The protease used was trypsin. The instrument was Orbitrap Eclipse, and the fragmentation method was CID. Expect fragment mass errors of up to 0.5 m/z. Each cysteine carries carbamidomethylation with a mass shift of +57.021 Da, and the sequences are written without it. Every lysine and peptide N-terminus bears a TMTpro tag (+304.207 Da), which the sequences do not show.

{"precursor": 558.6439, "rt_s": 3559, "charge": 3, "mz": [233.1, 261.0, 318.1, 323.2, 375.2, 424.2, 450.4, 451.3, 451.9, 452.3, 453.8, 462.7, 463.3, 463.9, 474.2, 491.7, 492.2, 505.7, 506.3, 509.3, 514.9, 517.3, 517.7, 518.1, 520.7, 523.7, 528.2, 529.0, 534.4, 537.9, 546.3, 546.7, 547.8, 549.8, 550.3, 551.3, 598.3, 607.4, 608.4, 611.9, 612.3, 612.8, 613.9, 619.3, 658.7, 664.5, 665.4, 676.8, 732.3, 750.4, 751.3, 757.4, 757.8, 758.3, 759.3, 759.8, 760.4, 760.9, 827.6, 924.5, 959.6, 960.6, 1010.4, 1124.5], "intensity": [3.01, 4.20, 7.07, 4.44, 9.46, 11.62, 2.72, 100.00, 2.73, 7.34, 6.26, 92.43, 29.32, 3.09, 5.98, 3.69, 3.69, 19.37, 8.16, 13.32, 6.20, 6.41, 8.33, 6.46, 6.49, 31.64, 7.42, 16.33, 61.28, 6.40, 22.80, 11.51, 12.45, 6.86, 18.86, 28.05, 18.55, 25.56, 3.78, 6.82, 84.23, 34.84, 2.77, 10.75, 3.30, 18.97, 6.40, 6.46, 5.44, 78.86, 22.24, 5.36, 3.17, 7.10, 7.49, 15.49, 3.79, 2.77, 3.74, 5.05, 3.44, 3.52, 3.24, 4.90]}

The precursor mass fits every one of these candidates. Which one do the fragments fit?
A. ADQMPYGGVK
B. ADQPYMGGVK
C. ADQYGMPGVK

(A)

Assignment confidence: 99%
Fragment annotation: [(424.2, "b5++"), (451.3, "y1+"), (462.7, "y6++"), (505.7, "b6++"), (528.2, "y7++"), (534.4, "b7++"), (550.3, "y2+"), (607.4, "y3+"), (608.4, "y3+ isotope"), (612.3, "b9++"), (619.3, "b3+"), (664.5, "y4+"), (665.4, "y4+ isotope"), (732.3, "b4-H2O+"), (750.4, "b4+"), (751.3, "b4+ isotope"), (827.6, "y5+"), (924.5, "y6+"), (1010.4, "b6+"), (1124.5, "b8+")]